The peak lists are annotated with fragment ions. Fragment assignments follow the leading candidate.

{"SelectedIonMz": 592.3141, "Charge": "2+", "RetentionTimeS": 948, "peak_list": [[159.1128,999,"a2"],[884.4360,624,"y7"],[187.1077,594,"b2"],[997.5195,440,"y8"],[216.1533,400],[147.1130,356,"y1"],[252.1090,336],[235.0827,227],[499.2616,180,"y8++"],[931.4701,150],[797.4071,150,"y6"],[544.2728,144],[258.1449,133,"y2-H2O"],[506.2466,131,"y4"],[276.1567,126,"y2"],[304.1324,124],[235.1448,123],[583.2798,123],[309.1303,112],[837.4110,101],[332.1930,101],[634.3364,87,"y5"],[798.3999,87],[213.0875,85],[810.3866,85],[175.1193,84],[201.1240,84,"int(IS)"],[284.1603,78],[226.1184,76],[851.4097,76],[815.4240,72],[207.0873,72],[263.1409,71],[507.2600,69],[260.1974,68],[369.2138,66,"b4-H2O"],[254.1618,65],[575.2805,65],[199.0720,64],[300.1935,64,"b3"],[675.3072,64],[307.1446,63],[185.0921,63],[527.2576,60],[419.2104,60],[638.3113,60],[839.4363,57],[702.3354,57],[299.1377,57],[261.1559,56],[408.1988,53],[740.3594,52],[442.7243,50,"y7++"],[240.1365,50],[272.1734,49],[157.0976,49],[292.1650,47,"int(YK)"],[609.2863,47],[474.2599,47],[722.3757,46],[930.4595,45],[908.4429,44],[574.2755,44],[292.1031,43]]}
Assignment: SVISYKTEEK
Confidence: 0.99
Other candidates: none
Elemental formula: C52H86N12O19
Calculated monoisotopic mass: 1182.6132 Da
Bonds covered: 7 of 9
From protein: ATP synthase F(1) complex subunit gamma, mitochondrial (ATP5F1C, P05631)
Measured neutral mass: 1182.614 Da

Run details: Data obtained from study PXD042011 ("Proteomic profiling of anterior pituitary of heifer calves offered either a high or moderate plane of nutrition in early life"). The sample material stems from Bos taurus. Conditions of this sample: material: anterior pituitary; treatment: high plane of nutrition; time: 21 weeks of age. Protease: trypsin. MS2 spectra: HCD, acquired on Q Exactive HF.